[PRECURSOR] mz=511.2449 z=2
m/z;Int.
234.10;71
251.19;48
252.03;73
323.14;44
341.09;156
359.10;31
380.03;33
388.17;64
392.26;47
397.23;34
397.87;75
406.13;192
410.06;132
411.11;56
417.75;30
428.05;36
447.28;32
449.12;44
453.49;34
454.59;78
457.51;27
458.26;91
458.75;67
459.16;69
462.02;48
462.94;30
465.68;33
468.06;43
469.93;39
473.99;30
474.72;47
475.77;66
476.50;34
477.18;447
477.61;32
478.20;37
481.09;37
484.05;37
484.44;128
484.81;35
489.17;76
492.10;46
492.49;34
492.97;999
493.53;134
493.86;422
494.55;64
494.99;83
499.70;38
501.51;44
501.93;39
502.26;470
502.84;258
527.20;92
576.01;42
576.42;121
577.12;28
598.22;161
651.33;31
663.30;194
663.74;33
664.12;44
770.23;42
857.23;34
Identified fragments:
234.10,y(2)
341.09,b(4)-H2O
359.10,b(4)
388.17,y(4)-H2O
406.13,y(4)
428.05,b(5)-H2O
477.18,y(5)
502.26,parent-H2O²⁺
527.20,b(6)-H2O
576.42,y(6)
598.22,b(7)-H2O
663.30,y(7)
770.23,b(9)-H2O
857.23,b(10)-H2O
Peptide: EAGTSVAGDSK, 99%
Molecular formula: C40H68N12O19 | Calculated mass: 1020.4724 Da | Precursor mass error: +2.8 ppm | Explained intensity: 34% | Cleavages seen: 5 of 10

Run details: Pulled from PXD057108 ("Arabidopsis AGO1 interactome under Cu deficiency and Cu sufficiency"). This one is from Arabidopsis thaliana. Recorded for this sample: strain: Col-0; material: seedlings; time: 12 days growth; extract: Strep-Tactin affinity purification of TST-AGO1 complexes. Digestion was done with trypsin. Acquisition details: instrument Orbitrap Fusion, fragmentation CID. The fragment scans are low resolution (about ±0.5 m/z).